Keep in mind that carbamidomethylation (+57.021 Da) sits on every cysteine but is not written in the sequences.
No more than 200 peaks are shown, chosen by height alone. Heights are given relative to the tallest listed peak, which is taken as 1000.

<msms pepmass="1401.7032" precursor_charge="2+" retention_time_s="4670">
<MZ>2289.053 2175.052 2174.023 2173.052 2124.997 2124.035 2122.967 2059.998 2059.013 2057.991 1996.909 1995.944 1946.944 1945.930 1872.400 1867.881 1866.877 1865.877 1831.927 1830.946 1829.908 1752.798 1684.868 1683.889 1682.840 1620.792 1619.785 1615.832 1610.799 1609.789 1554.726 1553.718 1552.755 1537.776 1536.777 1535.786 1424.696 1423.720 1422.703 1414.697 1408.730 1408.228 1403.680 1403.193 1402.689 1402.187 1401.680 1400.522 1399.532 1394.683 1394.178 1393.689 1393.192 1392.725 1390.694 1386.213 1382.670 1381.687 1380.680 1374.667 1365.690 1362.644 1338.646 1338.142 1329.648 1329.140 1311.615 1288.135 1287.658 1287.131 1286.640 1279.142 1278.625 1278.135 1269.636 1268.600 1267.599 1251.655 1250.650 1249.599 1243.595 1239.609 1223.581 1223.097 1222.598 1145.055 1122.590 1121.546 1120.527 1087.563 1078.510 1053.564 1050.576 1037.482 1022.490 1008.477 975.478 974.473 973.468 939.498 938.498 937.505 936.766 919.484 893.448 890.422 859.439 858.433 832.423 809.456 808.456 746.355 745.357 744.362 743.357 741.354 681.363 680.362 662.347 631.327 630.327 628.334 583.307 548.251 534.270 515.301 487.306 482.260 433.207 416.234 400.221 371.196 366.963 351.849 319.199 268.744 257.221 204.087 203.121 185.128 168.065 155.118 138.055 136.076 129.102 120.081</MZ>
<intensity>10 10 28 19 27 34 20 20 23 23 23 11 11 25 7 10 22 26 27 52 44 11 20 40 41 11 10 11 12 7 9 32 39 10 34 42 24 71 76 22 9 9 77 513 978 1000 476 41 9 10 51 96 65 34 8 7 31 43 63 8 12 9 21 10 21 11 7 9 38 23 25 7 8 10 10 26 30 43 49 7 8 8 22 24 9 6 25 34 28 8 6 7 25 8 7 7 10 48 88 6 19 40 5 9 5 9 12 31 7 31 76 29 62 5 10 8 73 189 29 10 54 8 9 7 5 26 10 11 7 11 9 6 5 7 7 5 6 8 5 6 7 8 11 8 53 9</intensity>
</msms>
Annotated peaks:
319.20,y3
482.26,y4
583.31,y5
680.36,y6
808.46,y7
937.51,y8
1050.58,y9
1250.65,y11
1365.69,y12
1422.70,y13
1535.79,y14
1682.84,y15
1829.91,y16
2173.05,y19
1222.60,y22²⁺
1286.64,y23²⁺
416.23,b4
515.30,b5
630.33,b6
745.36,b7
858.43,b8
973.47,b9
1120.53,b10
1267.60,b11
1380.68,b12
1552.76,b14
1752.80,b16
1865.88,b17
1278.14,b23²⁺
129.10,y1-H2O
662.35,y6-H2O
919.48,y8-H2O
1078.51,y19-NH3²⁺
1249.60,b11-H2O
203.12,a2
487.31,a5
1239.61,a11
1393.19,parent-NH3²⁺
185.13,internal AI
400.22,internal KGVD
433.21,internal FIGD
120.08,immonium F
136.08,immonium Y
631.33,b6 iso1
681.36,y6 iso1
746.36,b7 iso1
809.46,y7 iso1
859.44,b8 iso1
974.47,b9 iso1
975.48,b9 iso2
1223.10,y22²⁺ iso1
1251.66,y11 iso1
1268.60,b11 iso1
1287.13,y23²⁺ iso1
1381.69,b12 iso1
1393.69,parent-NH3²⁺ iso1
1536.78,y14 iso1
1537.78,y14 iso2
1866.88,b17 iso1
1867.88,b17 iso2
Rank 1: VMKGVDDLDFFIGDEAIEKPTYATK
Confidence: high, 99%
Calculated mass: 2801.3833 Da; Precursor error: +3.0 ppm; From protein: Actin-related protein 3 (ACTR3, P61158); Position in protein: 51-75; Organism: Homo sapiens; Observed mass: 2801.392 Da; Stretches of unproven order: V1-M2, E15-A16, T24-K25

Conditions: Sample origin: Homo sapiens. Enzymatic digestion was performed using trypsin. The fragments were produced by HCD.